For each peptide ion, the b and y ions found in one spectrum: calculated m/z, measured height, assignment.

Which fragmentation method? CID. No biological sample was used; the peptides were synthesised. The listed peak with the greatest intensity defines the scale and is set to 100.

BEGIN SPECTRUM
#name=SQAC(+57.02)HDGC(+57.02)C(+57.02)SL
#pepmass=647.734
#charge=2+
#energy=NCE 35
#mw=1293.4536
MZ,rel_int %,ion
216.10,15,b2
219.13,14,y2
287.14,11,b3
379.16,33,y3
447.17,14,b4
458.66,17,b8^2+
504.67,3,y8^2+
538.67,30,b9^2+
539.20,31,y4
540.19,19,y9^2+
582.19,100,b10^2+
584.22,37,b5
596.22,13,y5
604.22,41,y10^2+
699.25,21,b6
711.24,8,y6
756.27,18,b7
848.30,22,y7
916.30,87,b8
1008.33,25,y8
1076.33,56,b9
1079.37,95,y9
1163.37,4,b10
END SPECTRUM

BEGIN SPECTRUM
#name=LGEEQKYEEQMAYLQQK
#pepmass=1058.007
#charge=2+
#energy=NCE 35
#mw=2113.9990
MZ,rel_int %,ion
300.16,1,b3
403.23,7,y3
429.20,7,b4
489.23,1,b8^2+
505.26,1,y8^2+
516.31,32,y4
553.75,1,b9^2+
557.26,15,b5
634.30,1,y10^2+
679.38,41,y5
683.30,2,b11^2+
685.35,20,b6
715.83,1,y11^2+
750.41,39,y6
779.88,6,y12^2+
800.35,3,b13^2+
843.91,8,y13^2+
848.41,27,b7
856.90,2,b14^2+
881.45,37,y7
908.43,16,y14^2+
920.92,5,b15^2+
972.95,9,y15^2+
977.46,31,b8
984.95,8,b16^2+
1001.46,15,y16^2+
1009.51,31,y8
1106.50,29,b9
1138.56,42,y9
1234.56,20,b10
1267.60,57,y10
1365.60,28,b11
1430.66,100,y11
1436.64,35,b12
1558.76,28,y12
1599.70,36,b13
1686.82,4,y13
1712.78,30,b14
1815.86,1,y14
1840.84,14,b15
1944.90,1,y15
1968.90,2,b16
END SPECTRUM

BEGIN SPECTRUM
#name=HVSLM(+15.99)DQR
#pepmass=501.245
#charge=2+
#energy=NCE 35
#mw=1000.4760
MZ,rel_int %,ion
175.12,1,y1
219.13,1,b4^2+
237.13,42,b2
292.65,1,b5^2+
303.18,88,y2
324.17,2,b3
339.67,1,y5^2+
414.19,1,b7^2+
418.20,1,y3
432.72,2,y7^2+
437.25,2,b4
565.24,2,y4
584.29,2,b5
678.32,5,y5
699.31,81,b6
765.36,100,y6
827.37,1,b7
864.42,15,y7
END SPECTRUM

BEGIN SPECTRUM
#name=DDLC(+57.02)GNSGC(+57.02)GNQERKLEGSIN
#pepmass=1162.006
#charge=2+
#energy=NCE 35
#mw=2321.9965
MZ,rel_int %,ion
333.18,1,y3
344.15,1,b3
390.20,1,y4
504.18,4,b4
519.24,3,y5
561.20,2,b5
587.31,1,y10^2+
632.33,3,y6
644.34,1,y11^2+
675.24,5,b6
760.42,5,y7
762.27,8,b7
781.37,2,y14^2+
782.30,2,b14^2+
819.29,3,b8
824.89,3,y15^2+
846.35,5,b15^2+
881.91,6,y16^2+
902.89,35,b16^2+
910.42,18,y17^2+
916.52,31,y8
967.41,46,b17^2+
979.32,6,b9
990.44,10,y18^2+
995.92,7,b18^2+
1036.35,3,b10
1039.44,100,b19^2+
1045.56,6,y9
1095.98,44,b20^2+
1150.39,1,b11
1173.62,5,y10
1278.45,5,b12
1287.67,3,y11
1344.69,8,y12
1407.49,9,b13
1504.72,3,y13
1561.74,8,y14
1563.59,16,b14
1648.77,6,y15
1691.69,10,b15
1762.81,1,y16
1804.77,9,b16
1819.84,3,y17
1933.81,1,b17
1979.87,1,y18
1990.83,1,b18
END SPECTRUM

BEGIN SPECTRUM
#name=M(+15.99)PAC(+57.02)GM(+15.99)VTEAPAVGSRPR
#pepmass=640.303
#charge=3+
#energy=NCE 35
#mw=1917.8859
MZ,rel_int %,ion
245.10,7,b2
258.16,2,y4^2+
272.17,2,y2
286.67,2,y5^2+
316.13,7,b3
336.20,2,y6^2+
420.25,10,y8^2+
428.27,1,y3
455.76,27,y9^2+
476.16,5,b4
515.30,3,y4
520.29,19,y10^2+
533.18,4,b5
570.81,55,y11^2+
572.33,12,y5
620.34,43,y12^2+
671.39,2,y6
680.22,6,b6
693.86,12,y13^2+
722.37,52,y14^2+
742.43,3,y7
779.29,3,b7
802.39,100,y15^2+
824.37,3,b16^2+
837.91,57,y16^2+
872.89,3,b17^2+
880.34,2,b8
886.43,22,y17^2+
1009.38,3,b9
1039.56,1,y10
1080.42,3,b10
1140.61,1,y11
1239.68,1,y12
END SPECTRUM

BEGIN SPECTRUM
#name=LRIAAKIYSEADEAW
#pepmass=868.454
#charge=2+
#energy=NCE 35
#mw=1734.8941
MZ,rel_int %,ion
270.19,3,b2
276.13,1,y2
383.28,2,b3
405.18,1,y3
454.31,8,b4
465.30,1,b8^2+
508.82,1,b9^2+
520.20,2,y4
525.35,15,b5
573.34,3,b10^2+
591.24,3,y5
606.28,1,y10^2+
608.86,6,b11^2+
653.45,26,b6
666.37,38,b12^2+
677.32,3,y12^2+
720.28,2,y6
730.89,19,b13^2+
766.41,100,b14^2+
766.53,100,b7
807.32,5,y7
811.91,2,y14^2+
929.59,24,b8
970.38,8,y8
1016.63,5,b9
1083.46,3,y9
1145.67,16,b10
1211.56,3,y10
1216.70,9,b11
1282.59,3,y11
1331.73,11,b12
1353.63,1,y12
1460.77,3,b13
1466.72,2,y13
1531.81,2,b14
END SPECTRUM

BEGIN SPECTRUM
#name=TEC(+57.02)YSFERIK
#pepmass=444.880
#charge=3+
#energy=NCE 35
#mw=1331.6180
MZ,rel_int %,ion
130.60,3,y2^2+
147.11,6,y1
208.65,3,y3^2+
231.10,49,b2
260.20,1,y2
273.17,1,y4^2+
346.71,5,y5^2+
390.22,15,y6^2+
391.13,4,b3
416.30,8,y3
471.76,32,y7^2+
537.22,2,b8^2+
545.34,6,y4
554.19,2,b4
593.76,2,b9^2+
616.29,100,y9^2+
641.22,2,b5
692.41,5,y5
779.44,5,y6
788.29,1,b6
917.33,1,b7
942.50,1,y7
1073.44,1,b8
1102.54,1,y8
END SPECTRUM

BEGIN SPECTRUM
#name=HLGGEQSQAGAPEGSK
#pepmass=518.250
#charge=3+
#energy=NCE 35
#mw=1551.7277
MZ,rel_int %,ion
147.11,1,y1
259.13,3,y5^2+
291.17,5,y3
294.65,2,y6^2+
308.17,1,b3
311.65,4,b6^2+
323.16,1,y7^2+
355.17,8,b7^2+
358.68,10,y8^2+
365.19,1,b4
419.20,26,b8^2+
420.21,5,y4
422.71,6,y9^2+
454.71,91,b9^2+
466.23,5,y10^2+
483.23,15,b10^2+
494.24,7,b5
518.74,1,b11^2+
530.26,1,y11^2+
567.27,1,b12^2+
588.30,9,y6
622.29,13,b6
623.29,5,y13^2+
631.79,3,b13^2+
645.32,100,y7
651.80,1,y14^2+
660.30,3,b14^2+
703.82,7,b15^2+
709.33,5,b7
716.36,38,y8
837.38,8,b8
844.42,4,y9
908.42,1,b9
931.45,1,y10
965.44,1,b10
1036.48,1,b11
END SPECTRUM

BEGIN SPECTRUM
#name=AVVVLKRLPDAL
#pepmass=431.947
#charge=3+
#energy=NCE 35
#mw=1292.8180
MZ,rel_int %,ion
132.10,4,y1
171.11,98,b2
203.14,3,y2
270.18,18,b3
305.72,1,b6^2+
318.17,1,y3
369.25,6,b4
383.77,1,b7^2+
406.75,3,y7^2+
415.22,4,y4
440.31,2,b8^2+
463.30,21,y8^2+
482.33,2,b5
488.84,1,b9^2+
528.30,1,y5
546.35,17,b10^2+
581.87,100,b11^2+
610.43,1,b6
611.90,16,y11^2+
684.40,1,y6
766.53,1,b7
812.50,1,y7
879.61,1,b8
925.58,1,y8
END SPECTRUM

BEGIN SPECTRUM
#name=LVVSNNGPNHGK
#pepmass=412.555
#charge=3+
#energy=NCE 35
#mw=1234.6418
MZ,rel_int %,ion
147.11,1,y1
171.10,1,y3^2+
204.13,1,y2
213.16,10,b2
228.12,1,y4^2+
305.16,1,y6^2+
312.23,1,b3
341.19,1,y3
362.18,1,y7^2+
399.26,1,b4
419.20,1,y8^2+
455.24,1,y4
462.72,5,y9^2+
512.25,100,y10^2+
516.76,1,b10^2+
545.28,1,b11^2+
552.29,1,y5
561.79,6,y11^2+
609.31,1,y6
627.35,1,b6
684.37,1,b7
723.35,1,y7
781.42,1,b8
837.40,1,y8
895.46,1,b9
924.43,1,y9
END SPECTRUM

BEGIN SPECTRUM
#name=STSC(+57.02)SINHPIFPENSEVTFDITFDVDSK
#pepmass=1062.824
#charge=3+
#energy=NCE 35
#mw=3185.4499
MZ,rel_int %,ion
349.17,6,y3
448.24,4,y4
563.27,14,y5
622.79,1,b11^2+
636.27,2,b6
644.31,1,y11^2+
671.32,1,b12^2+
693.84,4,y12^2+
710.34,17,y6
750.31,2,b7
758.36,4,y13^2+
811.38,42,y7
836.38,2,b15^2+
887.37,10,b8
924.47,17,y8
984.42,4,b9
1000.95,14,b18^2+
1039.49,37,y9
1045.48,100,y18^2+
1074.49,3,b19^2+
1097.50,22,b10
1150.55,12,y20^2+
1186.56,30,y10
1219.08,5,y21^2+
1239.07,6,b22^2+
1244.57,48,b11
1276.10,15,y22^2+
1287.61,60,y11
1332.65,1,y23^2+
1370.12,3,b24^2+
1376.16,2,y24^2+
1386.68,30,y12
1419.65,12,b25^2+
1456.18,1,y25^2+
1470.67,6,b13
1499.69,1,y26^2+
1515.72,10,y13
1584.71,5,b14
1671.74,2,b15
1716.80,8,y15
1899.85,2,b17
1942.89,3,y17
END SPECTRUM

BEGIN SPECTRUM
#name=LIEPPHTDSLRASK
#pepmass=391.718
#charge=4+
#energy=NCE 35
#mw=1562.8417
MZ,rel_int %,ion
147.11,1,y1
153.09,1,y3^2+
192.13,1,y5^3+
221.14,1,y6^3+
227.18,61,b2
231.15,1,y4^2+
234.14,1,y2
287.69,1,y5^2+
293.16,1,y8^3+
305.18,1,y3
331.20,24,y6^2+
338.85,4,y9^3+
344.19,2,b6^2+
356.22,5,b3
371.20,21,y10^3+
403.55,83,y11^3+
420.56,1,b11^3+
439.24,10,y8^2+
444.24,2,b12^3+
446.57,80,y12^3+
452.23,2,b8^2+
453.27,1,b4
461.28,1,y4
484.26,55,y13^3+
495.75,1,b9^2+
507.77,7,y9^2+
550.32,1,b5
552.29,1,b10^2+
556.30,22,y10^2+
574.37,1,y5
604.82,100,y11^2+
630.34,1,b11^2+
661.40,1,y6
669.34,5,y12^2+
687.38,1,b6
725.89,1,y13^2+
788.43,1,b7
877.47,1,y8
END SPECTRUM